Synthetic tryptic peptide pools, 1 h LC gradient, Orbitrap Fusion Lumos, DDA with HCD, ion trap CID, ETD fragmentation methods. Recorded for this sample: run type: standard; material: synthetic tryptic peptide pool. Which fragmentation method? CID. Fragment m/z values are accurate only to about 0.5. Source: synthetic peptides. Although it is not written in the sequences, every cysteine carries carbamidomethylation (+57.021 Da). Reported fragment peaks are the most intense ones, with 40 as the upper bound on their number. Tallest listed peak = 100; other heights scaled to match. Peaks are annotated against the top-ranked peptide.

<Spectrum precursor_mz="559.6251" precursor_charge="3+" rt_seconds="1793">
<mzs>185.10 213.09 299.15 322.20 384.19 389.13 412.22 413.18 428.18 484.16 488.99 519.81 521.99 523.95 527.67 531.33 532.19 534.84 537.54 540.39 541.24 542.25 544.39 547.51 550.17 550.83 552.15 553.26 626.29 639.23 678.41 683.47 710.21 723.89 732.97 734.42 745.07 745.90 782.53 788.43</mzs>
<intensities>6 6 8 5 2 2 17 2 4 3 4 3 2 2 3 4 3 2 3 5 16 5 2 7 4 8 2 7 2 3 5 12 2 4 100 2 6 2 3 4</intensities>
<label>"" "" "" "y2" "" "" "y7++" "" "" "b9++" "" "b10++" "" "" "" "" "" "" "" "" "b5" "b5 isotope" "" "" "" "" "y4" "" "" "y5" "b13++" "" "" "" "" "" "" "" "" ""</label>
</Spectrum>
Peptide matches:
1. VVNIDNAKLASDDFR | 0.99
Elemental formula: C72H117N21O25; Monoisotopic mass: 1675.8529 Da; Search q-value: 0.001; Observed mass: 1675.853 Da